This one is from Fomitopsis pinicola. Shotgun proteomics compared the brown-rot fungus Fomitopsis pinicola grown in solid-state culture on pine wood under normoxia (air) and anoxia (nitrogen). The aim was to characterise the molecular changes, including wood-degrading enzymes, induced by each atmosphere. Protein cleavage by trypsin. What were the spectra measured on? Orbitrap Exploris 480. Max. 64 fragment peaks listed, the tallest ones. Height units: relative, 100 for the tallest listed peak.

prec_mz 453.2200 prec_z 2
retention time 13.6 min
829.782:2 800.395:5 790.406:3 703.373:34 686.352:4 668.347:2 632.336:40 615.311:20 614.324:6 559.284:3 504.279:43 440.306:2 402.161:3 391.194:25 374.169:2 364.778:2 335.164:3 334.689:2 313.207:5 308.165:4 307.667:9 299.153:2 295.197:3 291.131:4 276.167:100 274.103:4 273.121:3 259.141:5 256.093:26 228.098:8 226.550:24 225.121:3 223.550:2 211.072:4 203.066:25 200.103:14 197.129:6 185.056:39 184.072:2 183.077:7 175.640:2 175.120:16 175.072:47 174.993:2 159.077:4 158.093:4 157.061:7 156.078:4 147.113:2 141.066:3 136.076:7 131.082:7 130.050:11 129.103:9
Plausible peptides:
- DSAQLDTR - 0.99
Molecular formula: C35H60N12O16 | Calculated monoisotopic mass: 904.4250 Da | Precursor neutral mass: 904.425 Da | Residues the ladder does not order: none
Marked peaks: y(1) = 175.120; y(2) = 276.167; y(3) = 391.194; y(4) = 504.279; y(5) = 632.336; y(6) = 703.373; y(7) = 790.406; b(2) = 203.066; b(3) = 274.103; b(4) = 402.161; y(1)-NH3 = 158.093; y(2)-NH3 = 259.141; y(3)-NH3 = 374.169; y(5)-H2O = 614.324; y(5)-NH3 = 615.311; y(5)-H2O 2+ = 307.667; y(6)-NH3 = 686.352; b(2)-H2O = 185.056; b(3)-H2O = 256.093; a(2) = 175.072; int. SA-CO = 131.082; int. SA-H2O = 141.066; int. SA = 159.077; int. AQ = 200.103